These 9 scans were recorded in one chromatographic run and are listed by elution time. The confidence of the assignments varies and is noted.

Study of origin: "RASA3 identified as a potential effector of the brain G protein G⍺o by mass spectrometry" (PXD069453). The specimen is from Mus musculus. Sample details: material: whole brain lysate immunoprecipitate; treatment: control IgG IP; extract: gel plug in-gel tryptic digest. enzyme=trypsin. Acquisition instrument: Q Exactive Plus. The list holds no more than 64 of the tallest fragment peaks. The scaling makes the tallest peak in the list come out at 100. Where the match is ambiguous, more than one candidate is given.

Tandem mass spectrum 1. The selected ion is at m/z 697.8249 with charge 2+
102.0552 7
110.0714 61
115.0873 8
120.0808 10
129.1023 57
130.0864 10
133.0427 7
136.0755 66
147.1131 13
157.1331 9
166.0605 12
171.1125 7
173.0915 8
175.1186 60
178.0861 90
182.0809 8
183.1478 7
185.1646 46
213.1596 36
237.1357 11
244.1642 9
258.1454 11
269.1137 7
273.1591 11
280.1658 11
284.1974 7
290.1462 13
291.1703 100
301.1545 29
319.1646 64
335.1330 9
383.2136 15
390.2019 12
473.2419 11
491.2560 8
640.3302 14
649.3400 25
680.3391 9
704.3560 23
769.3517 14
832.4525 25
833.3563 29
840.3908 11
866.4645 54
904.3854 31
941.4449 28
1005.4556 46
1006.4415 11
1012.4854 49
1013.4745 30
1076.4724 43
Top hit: (ac)-YLATASTM(ox)DHAR
Conf.: more likely than not, 75%
Other contenders: anything else (less likely, 25%)
Assigned peaks: 175.1186 [y1], 383.2136 [y3], 833.3563 [y7], 904.3854 [y8], 1076.4724 [y10], 319.1646 [b2], 390.2019 [b3], 769.3517 [y7-CH4SO], 840.3908 [y8-CH4SO], 941.4449 [y9-CH4SO], 1012.4854 [y10-CH4SO], 301.1545 [b2-H2O], 473.2419 [b4-H2O], 178.0861 [a1], 291.1703 [a2], 173.0915 [internal AT], 110.0714 [immonium H], 136.0755 [immonium Y]

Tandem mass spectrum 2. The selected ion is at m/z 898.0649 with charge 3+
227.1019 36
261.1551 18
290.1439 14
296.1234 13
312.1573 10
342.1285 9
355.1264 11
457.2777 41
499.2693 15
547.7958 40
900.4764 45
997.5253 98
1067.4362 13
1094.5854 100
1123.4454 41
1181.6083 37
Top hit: EAYSGC(cam)SGPVDPEC(cam)SPPPSTSAPVNK selected as M+2
Conf.: highly likely, 90%
Elemental formula: C112H172N30O43S2 | Calculated mass: 2689.1636 Da | Share of listed intensity explained: 91%
Assigned peaks: 261.1551 [y2], 457.2777 [y4], 900.4764 [y9], 997.5253 [y10], 499.2693 [y10^2+], 1094.5854 [y11], 547.7958 [y11^2+], 1181.6083 [y12], 1123.4454 [b11], 227.1019 [internal PE], 312.1573 [internal PVD], 342.1285 [internal DPE]

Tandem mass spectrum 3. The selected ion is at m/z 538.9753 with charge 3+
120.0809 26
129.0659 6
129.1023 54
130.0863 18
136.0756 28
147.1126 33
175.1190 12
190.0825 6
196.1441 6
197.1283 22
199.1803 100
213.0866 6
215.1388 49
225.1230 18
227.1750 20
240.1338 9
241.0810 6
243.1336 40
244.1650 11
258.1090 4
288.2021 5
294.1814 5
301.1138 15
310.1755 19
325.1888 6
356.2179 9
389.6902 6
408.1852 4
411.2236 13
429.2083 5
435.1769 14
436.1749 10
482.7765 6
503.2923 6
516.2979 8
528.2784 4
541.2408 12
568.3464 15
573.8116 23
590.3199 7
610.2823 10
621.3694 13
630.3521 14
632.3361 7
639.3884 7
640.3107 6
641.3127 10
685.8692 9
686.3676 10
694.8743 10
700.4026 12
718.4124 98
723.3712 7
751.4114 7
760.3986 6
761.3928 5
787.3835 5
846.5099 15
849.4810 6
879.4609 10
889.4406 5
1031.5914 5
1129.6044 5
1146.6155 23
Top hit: IIELN(deam)GQKPPLTYK
Conf.: almost certain, 99%
Elemental formula: C75H123N17O22 | Calculated mass: 1613.9029 Da | Share of listed intensity explained: 69%
Assigned peaks: 147.1126 [y1], 310.1755 [y2], 411.2236 [y3], 718.4124 [y6], 846.5099 [y7], 1031.5914 [y9], 516.2979 [y9^2+], 1146.6155 [y10], 573.8116 [y10^2+], 630.3521 [y11^2+], 694.8743 [y12^2+], 751.4114 [y13^2+], 227.1750 [b2], 356.2179 [b3], 129.1023 [y1-H2O], 130.0863 [y1-NH3], 700.4026 [y6-H2O], 685.8692 [y12-H2O^2+], 686.3676 [y12-NH3^2+], 199.1803 [a2], 197.1283 [internal LT-H2O], 215.1388 [internal LT], 225.1230 [internal IE-H2O], 243.1336 [internal IE], 301.1138 [internal N(deam)GQ], 429.2083 [internal N(deam)GQK], 136.0756 [immonium Y]

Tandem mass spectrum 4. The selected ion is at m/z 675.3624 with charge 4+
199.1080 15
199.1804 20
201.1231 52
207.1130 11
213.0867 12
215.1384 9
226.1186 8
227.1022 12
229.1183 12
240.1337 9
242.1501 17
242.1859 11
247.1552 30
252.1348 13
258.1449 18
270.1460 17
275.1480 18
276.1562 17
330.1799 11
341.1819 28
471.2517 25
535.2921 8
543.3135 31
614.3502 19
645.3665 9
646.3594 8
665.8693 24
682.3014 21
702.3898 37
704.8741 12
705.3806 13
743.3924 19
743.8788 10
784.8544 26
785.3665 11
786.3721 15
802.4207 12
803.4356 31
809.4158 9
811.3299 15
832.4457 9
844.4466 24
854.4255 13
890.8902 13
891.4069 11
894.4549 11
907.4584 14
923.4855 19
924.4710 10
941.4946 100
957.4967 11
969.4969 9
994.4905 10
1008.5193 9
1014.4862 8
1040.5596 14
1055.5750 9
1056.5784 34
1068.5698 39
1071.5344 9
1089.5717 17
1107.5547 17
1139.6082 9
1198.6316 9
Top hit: ISFPTAAPQKDDKVSAVPTEAPEVAK selected as M+2
Conf.: highly likely, 90%
Elemental formula: C120H194N30O40 | Calculated mass: 2695.4069 Da | Share of listed intensity explained: 37%
Assigned peaks: 543.3135 [y5], 614.3502 [y6], 743.3924 [y7], 844.4466 [y8], 941.4946 [y9], 471.2517 [y9^2+], 1040.5596 [y10], 1198.6316 [y12], 201.1231 [b2], 923.4855 [y9-H2O], 924.4710 [y9-NH3], 330.1799 [b3-H2O], 240.1337 [internal AAP], 252.1348 [internal PTA-H2O], 258.1449 [internal VSA], 270.1460 [internal PTA], 341.1819 [internal PTAA]

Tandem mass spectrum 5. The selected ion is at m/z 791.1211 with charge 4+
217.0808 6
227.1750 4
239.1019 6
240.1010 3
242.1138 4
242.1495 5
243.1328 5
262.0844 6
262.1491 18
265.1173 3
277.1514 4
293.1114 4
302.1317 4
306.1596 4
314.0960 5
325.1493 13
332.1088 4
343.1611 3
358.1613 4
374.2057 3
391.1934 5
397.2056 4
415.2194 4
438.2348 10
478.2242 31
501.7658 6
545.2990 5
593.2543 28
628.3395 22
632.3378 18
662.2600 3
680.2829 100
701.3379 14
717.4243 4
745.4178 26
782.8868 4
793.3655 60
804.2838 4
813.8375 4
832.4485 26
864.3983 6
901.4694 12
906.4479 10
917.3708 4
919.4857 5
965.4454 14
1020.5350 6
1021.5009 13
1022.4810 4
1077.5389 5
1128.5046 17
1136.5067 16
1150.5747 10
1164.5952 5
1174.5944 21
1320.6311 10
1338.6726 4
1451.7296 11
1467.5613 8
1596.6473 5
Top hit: RLSTSSLSSTGSSSLLEDSEDDLLSDSESR selected as M+1
Conf.: almost certain, 99%
Elemental formula: C125H210N36O59 | Calculated mass: 3159.4539 Da | Share of listed intensity explained: 65%
Assigned peaks: 262.1491 [y2], 391.1934 [y3], 478.2242 [y4], 593.2543 [y5], 680.2829 [y6], 793.3655 [y7], 906.4479 [y8], 1136.5067 [y10], 1596.6473 [y14], 545.2990 [b5], 632.3378 [b6], 745.4178 [b7], 832.4485 [b8], 919.4857 [b9], 1020.5350 [b10], 1077.5389 [b11], 1164.5952 [b12], 1451.7296 [b15], 901.4694 [b9-H2O], 501.7658 [b10-H2O^2+], 1320.6311 [b14-H2O], 717.4243 [a7], 217.0808 [internal SE], 227.1750 [internal LL], 243.1328 [internal LE], 314.0960 [internal EDS-H2O], 332.1088 [internal EDS], 358.1613 [internal LED]

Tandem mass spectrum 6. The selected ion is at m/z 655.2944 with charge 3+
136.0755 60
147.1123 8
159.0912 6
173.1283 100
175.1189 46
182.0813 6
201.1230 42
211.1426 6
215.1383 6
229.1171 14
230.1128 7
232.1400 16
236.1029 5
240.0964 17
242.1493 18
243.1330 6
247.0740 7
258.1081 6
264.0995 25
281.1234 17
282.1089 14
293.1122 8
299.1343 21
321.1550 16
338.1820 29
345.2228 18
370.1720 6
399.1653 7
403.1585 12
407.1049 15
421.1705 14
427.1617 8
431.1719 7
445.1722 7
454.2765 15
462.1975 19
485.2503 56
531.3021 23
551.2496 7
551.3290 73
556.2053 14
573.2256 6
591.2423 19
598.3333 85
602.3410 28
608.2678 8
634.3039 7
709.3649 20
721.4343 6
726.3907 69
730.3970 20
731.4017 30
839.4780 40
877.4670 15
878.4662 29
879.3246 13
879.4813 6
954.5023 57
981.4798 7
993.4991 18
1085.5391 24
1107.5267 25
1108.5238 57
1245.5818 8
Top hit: (ac)-QQYEQC(cam)MDLQLFYR
Conf.: highly likely, 85%
Other contenders: anything else (less likely, 15%)
Elemental formula: C86H126N22O27S2 | Calculated mass: 1962.8604 Da | Share of listed intensity explained: 56%
Assigned peaks: 175.1189 [y1], 338.1820 [y2], 485.2503 [y3], 598.3333 [y4], 726.3907 [y5], 839.4780 [y6], 954.5023 [y7], 1085.5391 [y8], 1245.5818 [y9], 299.1343 [b2], 462.1975 [b3], 591.2423 [b4], 879.3246 [b6], 321.1550 [y2-NH3], 709.3649 [y5-NH3], 281.1234 [b2-H2O], 282.1089 [b2-NH3], 445.1722 [b3-NH3], 573.2256 [b4-H2O], 201.1230 [internal DL-CO], 229.1171 [internal DL], 230.1128 [internal EQ-CO], 240.0964 [internal EQ-H2O], 242.1493 [internal LQ], 247.0740 [internal MD], 258.1081 [internal EQ], 293.1122 [internal YE], 403.1585 [internal QYE-H2O], 407.1049 [internal C(cam)MD], 421.1705 [internal QYE], 136.0755 [immonium Y]

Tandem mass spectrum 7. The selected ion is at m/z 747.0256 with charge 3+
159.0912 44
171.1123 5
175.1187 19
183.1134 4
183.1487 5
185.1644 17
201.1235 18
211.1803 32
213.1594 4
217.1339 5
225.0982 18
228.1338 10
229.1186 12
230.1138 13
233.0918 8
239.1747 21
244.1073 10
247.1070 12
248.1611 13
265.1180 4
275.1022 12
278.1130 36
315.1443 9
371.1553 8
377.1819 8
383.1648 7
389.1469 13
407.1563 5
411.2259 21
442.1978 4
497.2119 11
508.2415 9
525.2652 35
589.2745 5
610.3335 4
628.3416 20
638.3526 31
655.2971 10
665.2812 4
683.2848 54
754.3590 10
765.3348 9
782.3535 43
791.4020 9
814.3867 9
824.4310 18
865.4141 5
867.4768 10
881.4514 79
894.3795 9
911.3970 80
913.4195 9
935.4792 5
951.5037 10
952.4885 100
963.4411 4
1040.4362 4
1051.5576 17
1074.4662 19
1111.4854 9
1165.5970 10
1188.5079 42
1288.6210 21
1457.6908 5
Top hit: SHGTNWVEYNVAGWLNYTK
Conf.: almost certain, 99%
Elemental formula: C103H143N27O30 | Calculated mass: 2238.0494 Da | Share of listed intensity explained: 75%
Assigned peaks: 248.1611 [y2], 411.2259 [y3], 525.2652 [y4], 638.3526 [y5], 824.4310 [y6], 881.4514 [y7], 952.4885 [y8], 1051.5576 [y9], 1165.5970 [y10], 1457.6908 [y12], 225.0982 [b2], 383.1648 [b4], 497.2119 [b5], 683.2848 [b6], 782.3535 [b7], 911.3970 [b8], 1074.4662 [b9], 1188.5079 [b10], 508.2415 [y4-NH3], 665.2812 [b6-H2O], 765.3348 [b7-NH3], 894.3795 [b8-NH3], 655.2971 [a6], 754.3590 [a7], 171.1123 [internal VA], 201.1235 [internal VE-CO], 228.1338 [internal LN], 229.1186 [internal VE], 244.1073 [internal GW], 247.1070 [internal YT-H2O], 265.1180 [internal YT], 278.1130 [internal YN], 315.1443 [internal AGW], 377.1819 [internal YNV], 389.1469 [internal EYN-H2O], 407.1563 [internal EYN], 159.0912 [immonium W]

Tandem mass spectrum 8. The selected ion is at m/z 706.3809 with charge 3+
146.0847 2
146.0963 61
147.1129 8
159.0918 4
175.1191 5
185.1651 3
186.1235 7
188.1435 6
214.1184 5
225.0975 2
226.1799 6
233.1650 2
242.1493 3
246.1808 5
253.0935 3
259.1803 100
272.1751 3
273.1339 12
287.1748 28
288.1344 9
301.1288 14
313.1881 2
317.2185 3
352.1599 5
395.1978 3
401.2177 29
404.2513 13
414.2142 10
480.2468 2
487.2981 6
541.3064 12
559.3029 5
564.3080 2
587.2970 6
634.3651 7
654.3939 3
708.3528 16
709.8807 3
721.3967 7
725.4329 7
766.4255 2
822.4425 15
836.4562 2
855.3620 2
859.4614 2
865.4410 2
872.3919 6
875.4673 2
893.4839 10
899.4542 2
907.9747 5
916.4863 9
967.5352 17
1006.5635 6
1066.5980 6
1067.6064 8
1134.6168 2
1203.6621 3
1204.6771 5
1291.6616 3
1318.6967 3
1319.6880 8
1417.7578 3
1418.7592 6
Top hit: (+26)-LFNWIVDHVNQALHSAVK
Conf.: highly likely, 90%
Calculated mass: 2116.1218 Da | Share of listed intensity explained: 57%
Assigned peaks: 147.1129 [y1], 246.1808 [y2], 317.2185 [y3], 404.2513 [y4], 541.3064 [y5], 654.3939 [y6], 725.4329 [y7], 967.5352 [y9], 1066.5980 [y10], 1203.6621 [y11], 1318.6967 [y12], 1417.7578 [y13], 287.1748 [b2], 401.2177 [b3], 587.2970 [b4], 836.4562 [y8-NH3], 259.1803 [a2], 559.3029 [a4], 186.1235 [internal VN-CO], 214.1184 [internal VN], 225.0975 [internal HS], 253.0935 [internal DH], 273.1339 [internal NW-CO], 301.1288 [internal NW], 313.1881 [internal QAL], 352.1599 [internal VDH], 414.2142 [internal NWI], 159.0918 [immonium W]

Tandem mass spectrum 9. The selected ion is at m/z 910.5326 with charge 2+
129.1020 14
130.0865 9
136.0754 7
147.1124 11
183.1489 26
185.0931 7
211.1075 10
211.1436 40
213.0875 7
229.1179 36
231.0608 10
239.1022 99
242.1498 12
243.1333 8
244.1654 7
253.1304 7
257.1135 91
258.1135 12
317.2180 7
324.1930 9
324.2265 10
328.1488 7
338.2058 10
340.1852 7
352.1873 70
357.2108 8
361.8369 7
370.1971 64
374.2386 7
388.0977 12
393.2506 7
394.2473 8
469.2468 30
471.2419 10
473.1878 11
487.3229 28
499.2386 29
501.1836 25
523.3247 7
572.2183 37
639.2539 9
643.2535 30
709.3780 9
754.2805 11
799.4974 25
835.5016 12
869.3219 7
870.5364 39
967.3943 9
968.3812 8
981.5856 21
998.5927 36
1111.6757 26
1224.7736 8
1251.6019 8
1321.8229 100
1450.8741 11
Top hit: (+26)-ETLEPLIQAAQLLQVK
Conf.: highly likely, 90%
Calculated mass: 1819.0455 Da | Share of listed intensity explained: 72%
Assigned peaks: 147.1124 [y1], 374.2386 [y3], 487.3229 [y4], 799.4974 [y7], 870.5364 [y8], 998.5927 [y9], 1111.6757 [y10], 1224.7736 [y11], 1321.8229 [y12], 1450.8741 [y13], 257.1135 [b2], 370.1971 [b3], 499.2386 [b4], 709.3780 [b6], 129.1020 [y1-H2O], 130.0865 [y1-NH3], 357.2108 [y3-NH3], 981.5856 [y9-NH3], 239.1022 [b2-H2O], 352.1873 [b3-H2O], 229.1179 [a2], 471.2419 [a4], 183.1489 [internal PL-CO], 211.1436 [internal PL], 242.1498 [internal IQ], 243.1333 [internal LE], 324.2265 [internal PLI], 340.1852 [internal LEP], 523.3247 [internal PLIQA]